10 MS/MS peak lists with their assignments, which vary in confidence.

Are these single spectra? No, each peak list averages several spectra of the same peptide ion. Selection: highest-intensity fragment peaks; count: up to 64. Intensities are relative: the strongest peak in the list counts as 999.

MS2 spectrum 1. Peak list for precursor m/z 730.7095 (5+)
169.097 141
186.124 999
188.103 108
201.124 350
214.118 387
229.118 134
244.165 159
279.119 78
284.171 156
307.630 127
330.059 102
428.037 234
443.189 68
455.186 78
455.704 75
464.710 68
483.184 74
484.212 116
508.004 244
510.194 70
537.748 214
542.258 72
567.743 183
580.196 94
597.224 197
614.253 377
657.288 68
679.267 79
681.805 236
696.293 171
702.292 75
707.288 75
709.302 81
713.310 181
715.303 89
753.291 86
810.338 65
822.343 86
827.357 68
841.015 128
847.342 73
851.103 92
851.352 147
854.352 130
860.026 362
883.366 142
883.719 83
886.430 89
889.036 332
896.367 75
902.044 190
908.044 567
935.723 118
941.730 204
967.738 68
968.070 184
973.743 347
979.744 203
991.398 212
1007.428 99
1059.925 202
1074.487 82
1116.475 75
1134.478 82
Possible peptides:
1. NVDNNGVNTGSGGTMLHSDGSSMNNDGMTKDEEHK, 99%
Modified residues: none | Bond coverage: 18 of 34 | From protein: Uncharacterized protein YbgS (ybgS, P0AAV6)
Marked peaks: 186.124: a2; 214.118: b2; 284.171: y2; 443.189: b4; 537.748: y9++; 542.258: y4; 597.224: b6-NH3; 614.253: b6; 657.288: y5; 696.293: b7-NH3; 709.302: y12++; 810.338: b8-NH3; 827.357: b8; 841.015: y23+++; 860.026: y24+++; 886.430: y7; 889.036: y25+++; 908.044: y26+++; 941.730: y27+++; 979.744: y28+++; 991.398: y18++; 1059.925: y19++; 1074.487: y9; 1116.475: y20++

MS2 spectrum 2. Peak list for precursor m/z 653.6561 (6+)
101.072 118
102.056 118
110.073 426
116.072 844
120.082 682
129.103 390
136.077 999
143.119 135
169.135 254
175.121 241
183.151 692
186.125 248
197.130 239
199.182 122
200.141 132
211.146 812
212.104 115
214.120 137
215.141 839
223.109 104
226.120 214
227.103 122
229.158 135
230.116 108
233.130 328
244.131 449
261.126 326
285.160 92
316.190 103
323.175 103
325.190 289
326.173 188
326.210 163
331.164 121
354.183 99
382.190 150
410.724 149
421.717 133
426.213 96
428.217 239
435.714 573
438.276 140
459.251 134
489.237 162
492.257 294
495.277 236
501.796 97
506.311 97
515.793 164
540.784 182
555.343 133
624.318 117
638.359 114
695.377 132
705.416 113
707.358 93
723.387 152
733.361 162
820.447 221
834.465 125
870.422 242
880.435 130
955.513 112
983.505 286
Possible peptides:
1. NVAVFDTAFHQTMPEESYLYALPYNLYKEHGIR, 60%
Marked peaks: 101.072: imm Q; 102.056: imm E; 110.073: imm H; 120.082: imm F; 136.077: imm Y; 175.121: y1; 186.125: a2; 214.120: b2; 233.130: y4-NH3++; 285.160: b3; 695.377: y11++

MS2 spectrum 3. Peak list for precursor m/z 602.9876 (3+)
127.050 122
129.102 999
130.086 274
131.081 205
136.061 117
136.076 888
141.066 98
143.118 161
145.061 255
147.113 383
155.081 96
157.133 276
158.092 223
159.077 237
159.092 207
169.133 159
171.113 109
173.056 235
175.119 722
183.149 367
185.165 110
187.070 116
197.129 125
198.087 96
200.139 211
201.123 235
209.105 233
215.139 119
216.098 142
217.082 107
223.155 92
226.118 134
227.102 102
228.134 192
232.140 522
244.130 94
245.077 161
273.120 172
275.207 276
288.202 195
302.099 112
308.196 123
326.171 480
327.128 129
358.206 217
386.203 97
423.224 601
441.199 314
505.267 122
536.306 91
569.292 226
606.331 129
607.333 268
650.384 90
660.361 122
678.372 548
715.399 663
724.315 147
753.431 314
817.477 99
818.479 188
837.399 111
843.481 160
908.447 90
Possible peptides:
1. N[+0.9840]GEPPLDIAAIPLDDKK, 99%
Modified residues: deamidation on N1 | Bond coverage: 9 of 16 | From protein: DNA polymerase III subunit alpha (dnaE, P10443)
Marked peaks: 129.102: y1-H2O; 130.086: y1-NH3; 145.061: a2; 147.113: y1; 173.056: b2; 244.130: y4-H2O++; 275.207: y2; 302.099: b3; 308.196: PPL internal; 326.171: PLD internal; 358.206: y6++; 423.224: PPLD internal; 441.199: PLDD internal; 505.267: y4; 536.306: PPLDI internal; 569.292: PLDDK internal; 715.399: y6; 724.315: b7; 753.431: y14++; 837.399: b8; 908.447: b9

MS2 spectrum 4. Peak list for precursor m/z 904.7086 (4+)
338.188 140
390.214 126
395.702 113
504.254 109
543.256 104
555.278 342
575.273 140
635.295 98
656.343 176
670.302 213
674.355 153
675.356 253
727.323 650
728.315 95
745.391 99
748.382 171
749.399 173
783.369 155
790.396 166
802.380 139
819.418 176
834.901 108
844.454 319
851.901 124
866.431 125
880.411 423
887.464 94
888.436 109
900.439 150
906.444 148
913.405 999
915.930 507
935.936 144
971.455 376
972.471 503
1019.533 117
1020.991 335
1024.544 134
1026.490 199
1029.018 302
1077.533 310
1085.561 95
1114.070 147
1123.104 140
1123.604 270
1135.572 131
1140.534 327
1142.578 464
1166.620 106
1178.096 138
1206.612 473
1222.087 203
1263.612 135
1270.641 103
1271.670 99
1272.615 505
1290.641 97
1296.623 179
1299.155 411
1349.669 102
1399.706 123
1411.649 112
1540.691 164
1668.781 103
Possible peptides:
1. NKFNMLASIGQGAGGLLLAGHTDTVPFDDGRWTR, 99%
Modified residues: none | Bond coverage: 23 of 33 | From protein: Acetylornithine deacetylase (argE, P23908)
Marked peaks: 338.188: y5++; 390.214: b3; 395.702: y6++; 504.254: b4; 575.273: y9++; 635.295: b5; 748.382: b6; 783.369: y13++; 790.396: y6; 802.380: b7-NH3; 819.418: b7; 851.901: y14++; 866.431: y25+++; 880.411: y15++; 888.436: b8-H2O; 900.439: precursor-NH3++++; 906.444: b8; 915.930: y16++; 972.471: y17++; 1019.533: b9; 1029.018: y18++; 1085.561: y19++; 1114.070: y20++; 1142.578: y21++; 1178.096: y22++; 1206.612: y23++; 1270.641: y24++; 1290.641: y25-NH3++; 1299.155: y25++; 1349.669: y11

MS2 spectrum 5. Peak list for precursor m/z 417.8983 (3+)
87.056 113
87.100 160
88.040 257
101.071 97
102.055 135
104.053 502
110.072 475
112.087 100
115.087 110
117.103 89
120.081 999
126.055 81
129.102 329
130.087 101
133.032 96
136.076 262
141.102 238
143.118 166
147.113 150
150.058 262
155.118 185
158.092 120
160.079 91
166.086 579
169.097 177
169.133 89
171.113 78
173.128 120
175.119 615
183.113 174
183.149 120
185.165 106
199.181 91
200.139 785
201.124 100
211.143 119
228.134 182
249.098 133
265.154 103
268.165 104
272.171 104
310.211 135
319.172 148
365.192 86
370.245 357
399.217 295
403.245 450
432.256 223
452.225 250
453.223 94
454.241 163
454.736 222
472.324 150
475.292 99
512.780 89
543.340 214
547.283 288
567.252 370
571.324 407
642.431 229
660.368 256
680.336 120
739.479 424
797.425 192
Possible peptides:
1. NIVQHLDLSGR, 99%
Modified residues: none | Bond coverage: 7 of 10
Marked peaks: 87.056: a1; 88.040: imm D; 101.071: imm Q; 110.072: imm H; 112.087: imm R-NH3; 158.092: y1-NH3; 175.119: y1; 200.139: a2; 228.134: b2; 319.172: y3; 365.192: VQH internal; 399.217: y7++; 432.256: y4; 454.241: y8-H2O++; 454.736: y8-NH3++; 512.780: y9++; 547.283: y5; 660.368: y6; 797.425: y7

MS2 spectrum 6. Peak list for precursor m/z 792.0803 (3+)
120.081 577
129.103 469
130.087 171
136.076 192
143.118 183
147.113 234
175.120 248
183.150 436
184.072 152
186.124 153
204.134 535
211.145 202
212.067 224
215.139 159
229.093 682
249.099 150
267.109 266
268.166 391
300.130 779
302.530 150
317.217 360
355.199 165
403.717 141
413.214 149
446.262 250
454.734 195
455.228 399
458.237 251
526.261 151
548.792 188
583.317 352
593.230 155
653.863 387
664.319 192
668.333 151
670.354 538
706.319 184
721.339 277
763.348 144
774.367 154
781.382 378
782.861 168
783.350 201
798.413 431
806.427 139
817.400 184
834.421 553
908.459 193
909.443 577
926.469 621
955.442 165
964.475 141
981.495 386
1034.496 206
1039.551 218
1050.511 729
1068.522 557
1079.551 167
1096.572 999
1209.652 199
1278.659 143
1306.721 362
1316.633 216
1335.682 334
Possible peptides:
1. NNAINHGIFSPLGIQQSHELGK, 99%
Modified residues: none | Bond coverage: 19 of 21 | From protein: PTS system mannitol-specific EIICBA component (mtlA, P00550)
Marked peaks: 120.081: imm F; 129.103: y1-H2O; 130.087: y1-NH3; 147.113: y1; 183.150: PL-CO internal; 186.124: y2-H2O; 204.134: y2; 211.145: PL internal; 212.067: b2-NH3; 229.093: b2; 249.099: HE-H2O internal; 267.109: HE internal; 268.166: PLG internal; 300.130: b3; 317.217: y3; 355.199: SPLG internal; 413.214: b4; 446.262: y4; 454.734: y8-H2O++; 455.228: y8-NH3++; 526.261: b10-NH3++; 548.792: y10++; 583.317: y5; 653.863: y12++; 664.319: b6; 668.333: b13++; 670.354: y6; 721.339: b7; 781.382: y7-NH3; 798.413: y7; 806.427: a8; 817.400: b8-NH3; 834.421: b8; 908.459: y8-H2O; 909.443: y8-NH3; 926.469: y8; 964.475: b9-NH3; 981.495: b9; 1039.551: y9; 1050.511: b10-H2O; 1068.522: b10; 1079.551: y10-NH3; 1096.572: y10; 1209.652: y11; 1278.659: b12; 1306.721: y12; 1335.682: b13

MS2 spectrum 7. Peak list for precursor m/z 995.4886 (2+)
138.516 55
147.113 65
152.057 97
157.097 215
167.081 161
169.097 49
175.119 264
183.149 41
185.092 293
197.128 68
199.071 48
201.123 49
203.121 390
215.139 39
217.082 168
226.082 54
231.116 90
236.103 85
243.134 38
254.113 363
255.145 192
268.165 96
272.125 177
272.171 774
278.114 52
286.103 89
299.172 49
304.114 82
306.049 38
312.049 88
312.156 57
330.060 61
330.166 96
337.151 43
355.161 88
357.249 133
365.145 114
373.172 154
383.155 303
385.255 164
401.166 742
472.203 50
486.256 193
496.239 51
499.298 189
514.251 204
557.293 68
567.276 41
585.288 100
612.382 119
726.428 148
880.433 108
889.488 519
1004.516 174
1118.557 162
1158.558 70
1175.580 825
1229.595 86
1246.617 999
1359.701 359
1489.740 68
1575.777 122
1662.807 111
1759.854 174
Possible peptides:
1. MVPSSEIAGNDYNLNIPR, 99%
Modified residues: none | Bond coverage: 15 of 17
Marked peaks: 157.097: PS-CO internal; 167.081: PS-H2O internal; 175.119: y1; 185.092: PS internal; 197.128: VP internal; 199.071: SE-H2O internal; 203.121: a2; 215.139: EI-CO internal; 217.082: SE internal; 231.116: b2; 243.134: EI internal; 254.113: PSS-H2O internal; 255.145: y2-NH3; 272.125: PSS internal; 272.171: y2; 278.114: YN internal; 286.103: SSE-H2O internal; 304.114: SSE internal; 312.156: SEI-H2O internal; 330.166: SEI internal; 385.255: y3; 401.166: PSSE internal; 499.298: y4; 514.251: PSSEI internal; 585.288: PSSEIA internal; 612.382: y5; 726.428: y6; 880.433: y16++; 889.488: y7; 1004.516: y8; 1118.557: y9; 1158.558: y10-NH3; 1175.580: y10; 1229.595: y11-NH3; 1246.617: y11; 1359.701: y12; 1575.777: y14; 1662.807: y15; 1759.854: y16

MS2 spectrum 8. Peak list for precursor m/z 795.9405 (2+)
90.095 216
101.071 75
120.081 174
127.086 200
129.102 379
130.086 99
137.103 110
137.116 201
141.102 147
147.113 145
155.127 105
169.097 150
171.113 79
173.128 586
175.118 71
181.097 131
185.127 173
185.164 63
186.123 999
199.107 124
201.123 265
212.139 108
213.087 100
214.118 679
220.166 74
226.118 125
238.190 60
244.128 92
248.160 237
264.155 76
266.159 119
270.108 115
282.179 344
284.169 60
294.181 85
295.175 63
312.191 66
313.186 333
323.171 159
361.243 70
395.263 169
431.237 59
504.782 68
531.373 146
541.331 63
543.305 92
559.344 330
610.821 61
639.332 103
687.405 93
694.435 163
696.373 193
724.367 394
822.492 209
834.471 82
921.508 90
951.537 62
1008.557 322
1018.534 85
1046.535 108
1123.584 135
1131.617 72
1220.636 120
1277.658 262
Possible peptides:
1. N[+0.9840]VVLDKSFGAPTITK, 90%
Modified residues: deamidation on N1 | Bond coverage: 7 of 14 | From protein: Chaperonin GroEL (groEL, P0A6F5)
Marked peaks: 120.081: imm F; 129.102: y1-H2O; 130.086: y1-NH3; 147.113: y1; 248.160: y2; 361.243: y3; 541.331: y5-H2O; 559.344: y5; 687.405: y7; 834.471: y8; 921.508: y9

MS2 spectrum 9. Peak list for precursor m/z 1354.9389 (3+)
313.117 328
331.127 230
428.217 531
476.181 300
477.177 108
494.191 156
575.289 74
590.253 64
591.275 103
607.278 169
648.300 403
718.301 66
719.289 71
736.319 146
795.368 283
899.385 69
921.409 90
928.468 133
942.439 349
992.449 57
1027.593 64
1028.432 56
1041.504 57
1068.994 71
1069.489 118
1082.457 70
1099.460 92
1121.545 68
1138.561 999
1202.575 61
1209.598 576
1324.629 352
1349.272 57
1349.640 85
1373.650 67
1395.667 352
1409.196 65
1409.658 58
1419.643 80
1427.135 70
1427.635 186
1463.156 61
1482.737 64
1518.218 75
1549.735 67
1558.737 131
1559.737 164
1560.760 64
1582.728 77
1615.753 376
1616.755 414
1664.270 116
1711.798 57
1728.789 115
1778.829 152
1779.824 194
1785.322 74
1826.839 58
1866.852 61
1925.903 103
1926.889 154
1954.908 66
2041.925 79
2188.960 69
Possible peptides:
1. NDTYLEYEAFAKKDWFDFYGYADAPVFFGGN[+0.9840]SDAK, 99%
Modified residues: deamidation on N31 | Bond coverage: 17 of 34 | From protein: Nucleoside-specific channel-forming protein Tsx (tsx, P0A927)
Marked peaks: 313.117: b3-H2O; 331.127: b3; 476.181: b4-H2O; 477.177: b4-NH3; 494.191: b4; 590.253: b5-NH3; 607.278: b5; 718.301: b6-H2O; 719.289: b6-NH3; 736.319: b6; 899.385: b7; 1028.432: b8; 1068.994: b17++; 1069.489: b17++ isotope; 1082.457: b9-NH3; 1099.460: b9; 1121.545: y11-H2O; 1349.272: precursor-NH3+++; 1373.650: y24++; 1409.196: y25++; 1427.135: b23++; 1427.635: b12-H2O; 1482.737: y26++; 1518.218: y27++; 1559.737: y15; 1560.760: b26++; 1582.728: y28++; 1616.755: y16; 1664.270: y29++; 1728.789: y30++; 1779.824: y17; 1785.322: y31++; 1866.852: y32++; 1926.889: y18; 2041.925: y19; 2188.960: y20

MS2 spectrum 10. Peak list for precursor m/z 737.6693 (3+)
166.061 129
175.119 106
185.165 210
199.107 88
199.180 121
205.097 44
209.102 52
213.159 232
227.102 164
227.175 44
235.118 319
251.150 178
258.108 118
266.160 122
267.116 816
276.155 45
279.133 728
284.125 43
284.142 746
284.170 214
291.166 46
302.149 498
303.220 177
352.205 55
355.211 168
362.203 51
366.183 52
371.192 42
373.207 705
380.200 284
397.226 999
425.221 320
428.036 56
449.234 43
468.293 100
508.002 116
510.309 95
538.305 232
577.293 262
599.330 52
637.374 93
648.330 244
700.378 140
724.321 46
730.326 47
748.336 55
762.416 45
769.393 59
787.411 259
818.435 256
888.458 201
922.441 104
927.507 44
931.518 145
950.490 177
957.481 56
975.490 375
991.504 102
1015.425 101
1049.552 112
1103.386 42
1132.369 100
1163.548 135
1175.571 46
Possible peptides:
1. MT[+79.9663]DQSHQC[+57.0215]VIIGIAGASASGK, 45%
2. MTDQS[+79.9663]HQC[+57.0215]VIIGIAGASASGK, 45%
From protein: Uridine kinase (udk, P0A8F4)
Marked peaks, assuming the first: 291.166: y3; 362.203: y4; 449.234: y5; 577.293: y7; 648.330: y8; 818.435: y10; 931.518: y11

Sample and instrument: Species sampled: Escherichia coli. Peptide fragmentation: HCD.